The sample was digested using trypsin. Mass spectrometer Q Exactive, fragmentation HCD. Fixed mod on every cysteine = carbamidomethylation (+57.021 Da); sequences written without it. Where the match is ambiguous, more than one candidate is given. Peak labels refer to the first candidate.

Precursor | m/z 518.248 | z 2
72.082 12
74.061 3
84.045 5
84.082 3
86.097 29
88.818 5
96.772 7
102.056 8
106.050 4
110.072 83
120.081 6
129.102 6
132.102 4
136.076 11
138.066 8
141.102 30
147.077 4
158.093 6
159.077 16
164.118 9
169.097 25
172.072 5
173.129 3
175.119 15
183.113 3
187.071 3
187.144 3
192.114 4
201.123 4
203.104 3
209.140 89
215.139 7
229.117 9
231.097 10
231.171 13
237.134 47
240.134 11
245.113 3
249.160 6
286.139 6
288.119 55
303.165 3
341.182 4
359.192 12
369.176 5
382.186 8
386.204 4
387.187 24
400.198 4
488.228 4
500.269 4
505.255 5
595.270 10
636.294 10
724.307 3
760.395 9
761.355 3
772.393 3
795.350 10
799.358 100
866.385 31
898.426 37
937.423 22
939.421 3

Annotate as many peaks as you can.
72.082 is immonium V, 86.097 is immonium L/I, 110.072 is immonium H, 136.076 is immonium Y, 158.093 is y1-NH3, 175.119 is y1, 209.140 is a2, 237.134 is b2, 382.186 is b3-H2O, 400.198 is b3, 488.228 is y4-NH3, 505.255 is y4, 636.294 is y5, 799.358 is y6, 898.426 is y7

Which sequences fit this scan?
HVYMCGLR - 0.99

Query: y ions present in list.
y1, y4, y5, y6 and y7.

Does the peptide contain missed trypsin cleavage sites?
No, none.

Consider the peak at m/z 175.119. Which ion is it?
The identity of the m/z 175.119 peak is y1: the last residue (R), charge 1+.

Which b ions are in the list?
b2 and b3.